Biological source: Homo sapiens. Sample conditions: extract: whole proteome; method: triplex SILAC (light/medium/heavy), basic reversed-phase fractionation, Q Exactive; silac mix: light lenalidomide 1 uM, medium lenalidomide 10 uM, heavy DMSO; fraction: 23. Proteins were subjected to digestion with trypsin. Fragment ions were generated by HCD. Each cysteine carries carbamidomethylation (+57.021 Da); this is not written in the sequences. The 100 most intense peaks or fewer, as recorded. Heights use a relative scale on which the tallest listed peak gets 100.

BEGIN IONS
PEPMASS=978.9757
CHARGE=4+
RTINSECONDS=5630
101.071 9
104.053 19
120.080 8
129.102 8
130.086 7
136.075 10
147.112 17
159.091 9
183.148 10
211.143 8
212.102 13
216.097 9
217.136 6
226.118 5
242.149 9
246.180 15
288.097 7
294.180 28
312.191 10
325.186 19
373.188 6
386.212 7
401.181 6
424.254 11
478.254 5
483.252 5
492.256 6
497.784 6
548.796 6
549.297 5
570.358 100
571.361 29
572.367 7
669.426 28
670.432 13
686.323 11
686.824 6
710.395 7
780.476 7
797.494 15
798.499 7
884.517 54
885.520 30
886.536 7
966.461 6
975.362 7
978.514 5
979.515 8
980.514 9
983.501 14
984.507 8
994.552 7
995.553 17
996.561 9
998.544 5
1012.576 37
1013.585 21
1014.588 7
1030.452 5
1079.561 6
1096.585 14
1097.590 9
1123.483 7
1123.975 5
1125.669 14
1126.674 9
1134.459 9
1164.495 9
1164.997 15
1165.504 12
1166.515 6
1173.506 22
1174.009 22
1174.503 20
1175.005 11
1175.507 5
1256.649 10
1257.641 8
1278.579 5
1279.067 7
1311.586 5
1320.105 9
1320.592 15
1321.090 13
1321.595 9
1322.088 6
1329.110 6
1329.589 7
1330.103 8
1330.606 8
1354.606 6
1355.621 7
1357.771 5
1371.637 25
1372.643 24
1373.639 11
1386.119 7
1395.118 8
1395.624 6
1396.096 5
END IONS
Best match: QTRPVQSWLCDPDAM[Oxidation]EQGETPLTMLQSQVPNIVK
Estimated confidence: very high
Modifications: oxidation on M15; Chemical formula: C167H270N46O56S3; Theoretical neutral mass: 3911.8856 Da; Mass error: -3.0 ppm; Matched intensity: 78%; Bonds covered: 16 of 33; Species: Homo sapiens; Order not fixed by the main ion series: Q1-R3, P4-Q6, S7-W8, C10-D11, P12-T20, P21-L22, P30-I32
Fragment matches: y1+ (147.112) | y2+ (246.180) | y5+ (570.358) | y6+ (669.426) | y7+ (797.494) | y8+ (884.517) | y9+ (1012.576) | y10+ (1125.669) | b3+ (386.212) | b6+ (710.395) | b8+ (983.501) | b8++ (492.256) | b9+ (1096.585) | b9++ (548.796) | b11+ (1371.637) | b11++ (686.323) | b20++ (1173.506) | b22++ (1278.579) | b23++ (1329.110) | y1-H2O+ (129.102) | y1-NH3+ (130.086) | y9-H2O+ (994.552) | y9-NH3+ (995.553) | y9-H2O++ (497.784) | b2-H2O+ (212.102) | b8-H2O++ (483.252) | b9-NH3+ (1079.561) | b11-NH3+ (1354.606) | b20-H2O++ (1164.495) | b20-NH3++ (1164.997) | b23-H2O++ (1320.105) | b24-NH3++ (1386.119) | a1+ (101.071) | PL-CO internal (183.148) | PL internal (211.143) | QS internal (216.097) | LQ internal (242.149) | TPL-H2O internal (294.180) | TPL internal (312.191) | PVQ internal (325.186) | MLQ internal (373.188) | VPNI internal (424.254) | imm M (104.053) | imm W (159.091) | b9++ isotope (549.297) | y5+ isotope (571.361) | y5+ 2nd isotope (572.367) | y6+ isotope (670.432) | b11++ isotope (686.824) | y7+ isotope (798.499) | y8+ isotope (885.520) | b8+ isotope (984.507) | y9-NH3+ isotope (996.561) | y9+ isotope (1013.585) | y9+ 2nd isotope (1014.588) | b9+ isotope (1097.590) | y10+ isotope (1126.674) | b20-NH3++ isotope (1165.504) | b20++ isotope (1174.009) | b20++ 2nd isotope (1174.503) | b20++ 3rd isotope (1175.005) | b11-NH3+ isotope (1355.621) | b11+ isotope (1372.643) | b11+ 2nd isotope (1373.639)